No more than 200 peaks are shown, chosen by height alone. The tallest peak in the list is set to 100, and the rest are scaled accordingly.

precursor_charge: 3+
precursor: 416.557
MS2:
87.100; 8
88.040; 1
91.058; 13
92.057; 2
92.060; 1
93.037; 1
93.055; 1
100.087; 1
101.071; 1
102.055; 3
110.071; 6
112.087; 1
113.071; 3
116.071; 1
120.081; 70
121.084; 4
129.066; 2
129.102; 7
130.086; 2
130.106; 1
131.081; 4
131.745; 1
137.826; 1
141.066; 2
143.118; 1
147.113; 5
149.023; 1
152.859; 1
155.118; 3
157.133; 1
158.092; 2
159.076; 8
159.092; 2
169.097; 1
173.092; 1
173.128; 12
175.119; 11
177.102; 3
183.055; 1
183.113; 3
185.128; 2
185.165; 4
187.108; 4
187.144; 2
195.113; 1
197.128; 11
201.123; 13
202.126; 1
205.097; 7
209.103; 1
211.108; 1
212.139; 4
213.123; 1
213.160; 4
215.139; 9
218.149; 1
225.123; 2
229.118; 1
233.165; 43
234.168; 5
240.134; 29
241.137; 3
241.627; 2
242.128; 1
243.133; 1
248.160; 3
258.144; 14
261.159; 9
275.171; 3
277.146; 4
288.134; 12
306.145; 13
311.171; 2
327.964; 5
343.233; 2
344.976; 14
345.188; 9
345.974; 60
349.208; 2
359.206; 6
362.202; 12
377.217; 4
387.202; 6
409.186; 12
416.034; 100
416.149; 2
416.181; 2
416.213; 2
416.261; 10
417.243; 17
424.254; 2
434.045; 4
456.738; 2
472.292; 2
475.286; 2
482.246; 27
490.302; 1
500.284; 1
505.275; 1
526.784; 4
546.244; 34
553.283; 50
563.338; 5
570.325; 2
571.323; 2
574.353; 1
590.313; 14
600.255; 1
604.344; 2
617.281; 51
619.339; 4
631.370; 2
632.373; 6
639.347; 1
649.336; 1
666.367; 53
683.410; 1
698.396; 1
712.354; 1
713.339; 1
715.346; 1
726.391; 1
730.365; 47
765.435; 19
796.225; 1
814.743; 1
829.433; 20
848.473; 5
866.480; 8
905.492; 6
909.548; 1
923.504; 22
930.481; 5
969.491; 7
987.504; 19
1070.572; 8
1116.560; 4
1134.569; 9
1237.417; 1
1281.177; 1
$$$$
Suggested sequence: IFGTVLAHSM(ox)R (0.99)
Monoisotopic mass: 1246.6492 Da; Explained intensity: 56%; Protein: Archaeal A1A0-type ATP synthase, subunit C (atpC, A0A060HTY0); Location: 11-21
Fragment ions:
imm(F): 120.081
y6-CH4SO: 666.367
y5: 617.281
y5-CH4SO: 553.283
y6: 730.365
a2: 233.165
y4: 546.244
int. GTV-H2O: 240.134
y4-CH4SO: 482.246
y9-CH4SO: 923.504
y7: 829.433
y9: 987.504
y7-CH4SO: 765.435
int. GTV: 258.144
int. FGT: 306.145
y3: 409.186
int. FGT-H2O: 288.134
y1: 175.119
y10: 1134.569
y3-CH4SO: 345.188
b2: 261.159
y8-CH4SO: 866.480
y10-CH4SO: 1070.572
y9-H2O: 969.491
y3²⁺: 205.097
imm(H): 110.071
a2+i: 234.168
y8: 930.481
imm(F)+i: 121.084
y10-H2O: 1116.560
int. GTV-H2O+i: 241.137
y1-NH3: 158.092
y8-H2O²⁺: 456.738
b5-H2O: 500.284
y5-NH3: 600.255
y6-H2O: 712.354
y6-NH3: 713.339
imm(R-NH3): 112.087

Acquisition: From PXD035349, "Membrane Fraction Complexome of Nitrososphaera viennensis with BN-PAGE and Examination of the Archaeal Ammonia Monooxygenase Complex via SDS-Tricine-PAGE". Species sampled: Nitrososphaera viennensis EN76. Sample conditions: strain: EN76; material: membrane fraction; medium: freshwater medium with ammonium chloride and pyruvate; setting: continuous bioreactor culture; extract: n-dodecyl-beta-D-maltoside solubilised membrane proteins, gel bands. The digest was prepared with trypsin. The instrument used was Q Exactive HF. Fragments with a clear isotope pattern were recalculated as singly charged ions.